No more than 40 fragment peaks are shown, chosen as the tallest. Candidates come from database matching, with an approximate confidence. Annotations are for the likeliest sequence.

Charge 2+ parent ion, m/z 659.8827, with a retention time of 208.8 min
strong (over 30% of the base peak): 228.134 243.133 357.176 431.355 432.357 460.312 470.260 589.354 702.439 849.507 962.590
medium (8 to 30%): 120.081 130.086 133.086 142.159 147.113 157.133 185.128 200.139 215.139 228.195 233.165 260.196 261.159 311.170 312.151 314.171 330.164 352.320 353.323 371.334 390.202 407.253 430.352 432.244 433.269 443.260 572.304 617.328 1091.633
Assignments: {"b3": 357.176, "b2": 228.134, "y7": 849.507, "internal LE": 243.133, "y8": 962.590, "y6": 702.439, "y4": 460.312, "b4": 470.260, "y5": 589.354, "y9": 1091.633, "y2": 260.196, "y1": 147.113, "internal LE-CO": 215.139, "internal LF": 261.159, "internal LES": 330.164, "a2": 200.139, "F immonium": 120.081, "b5": 617.328, "internal ELF": 390.202, "y1-NH3": 130.086, "internal LF-CO": 233.165}
Best hit: [Carbamyl]-ALELFLESLLK, 0.99
Formula: C62H103N13O18; Precursor error: -2.7 ppm; Explained intensity: 64%; Bonds covered: 8 of 10; Order not shown by the fragments: A1-L2, S8-L9

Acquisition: Taxon: Homo sapiens. Experimental condition: run type: fraction series; strain: HEK293; material: cells; dose: 250 µg peptide; fraction: 02. Enzyme: trypsin. Fragmented by HCD.